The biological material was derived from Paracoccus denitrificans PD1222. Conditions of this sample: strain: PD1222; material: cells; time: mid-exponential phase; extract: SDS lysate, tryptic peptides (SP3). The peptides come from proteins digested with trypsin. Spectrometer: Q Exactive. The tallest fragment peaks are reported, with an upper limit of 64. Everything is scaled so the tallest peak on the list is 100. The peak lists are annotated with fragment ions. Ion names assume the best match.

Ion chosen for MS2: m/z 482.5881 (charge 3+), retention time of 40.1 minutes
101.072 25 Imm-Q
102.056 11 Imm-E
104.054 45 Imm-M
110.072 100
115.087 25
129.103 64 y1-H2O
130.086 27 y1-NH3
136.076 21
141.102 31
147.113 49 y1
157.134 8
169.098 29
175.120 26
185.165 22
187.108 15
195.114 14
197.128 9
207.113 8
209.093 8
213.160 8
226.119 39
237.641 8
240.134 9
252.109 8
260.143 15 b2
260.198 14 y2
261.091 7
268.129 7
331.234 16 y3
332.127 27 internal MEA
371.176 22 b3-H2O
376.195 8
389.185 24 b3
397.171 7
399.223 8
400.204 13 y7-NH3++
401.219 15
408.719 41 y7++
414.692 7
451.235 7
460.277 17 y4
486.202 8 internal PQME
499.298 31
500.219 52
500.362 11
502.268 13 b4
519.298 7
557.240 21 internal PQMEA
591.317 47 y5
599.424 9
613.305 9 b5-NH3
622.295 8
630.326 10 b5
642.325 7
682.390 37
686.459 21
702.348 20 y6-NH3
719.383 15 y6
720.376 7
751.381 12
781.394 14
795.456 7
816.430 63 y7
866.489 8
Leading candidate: MKELQPQMEAIK (confident)
Modifications: none; Formula: C62H108N16O19S2; Monoisotopic mass: 1444.7418 Da; Precursor error: +0.5 ppm; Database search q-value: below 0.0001; Protein match: Membrane protein insertase YidC (yidC, A1B0E4); Residues: 429-440; Taxon: Paracoccus denitrificans; Measured neutral mass: 1444.742 Da; Residues the ladder does not order: M1-K2